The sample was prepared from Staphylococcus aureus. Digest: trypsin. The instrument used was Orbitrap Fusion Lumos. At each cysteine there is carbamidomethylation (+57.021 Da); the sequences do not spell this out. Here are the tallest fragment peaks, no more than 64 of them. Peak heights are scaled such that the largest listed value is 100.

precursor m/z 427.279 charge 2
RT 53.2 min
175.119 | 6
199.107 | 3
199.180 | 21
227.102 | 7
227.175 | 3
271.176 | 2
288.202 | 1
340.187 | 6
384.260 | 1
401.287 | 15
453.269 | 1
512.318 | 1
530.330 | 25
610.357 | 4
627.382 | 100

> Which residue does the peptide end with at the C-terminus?
R, that is, arginine.

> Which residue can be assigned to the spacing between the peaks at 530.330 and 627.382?
A residue mass of 97.053, that of proline (P), matches the observed gap of 97.052.

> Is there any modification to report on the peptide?
None.

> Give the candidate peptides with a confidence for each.
#1 IIPELLR: almost certain, 98%

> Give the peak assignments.
627.382 = y_5; 530.330 = y_4; 199.180 = a_2; 401.287 = y_3; 227.102 = internal PE; 340.187 = internal IPE; 175.119 = y_1; 610.357 = y_5-NH3; 199.107 = internal PE-CO; 227.175 = b_2; 271.176 = y_2-NH3; 512.318 = y_4-H2O; 288.202 = y_2; 384.260 = y_3-NH3; 453.269 = b_4

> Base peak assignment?
m/z 627.382 is due to y_5, that is, the last 5 residues (PELLR), charge 1+.

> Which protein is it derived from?
Pahtogenicity island protein (SAMEA1466929_01811, I7HAS4), residues 341 to 347 (not unique: other genes encoding it, 7).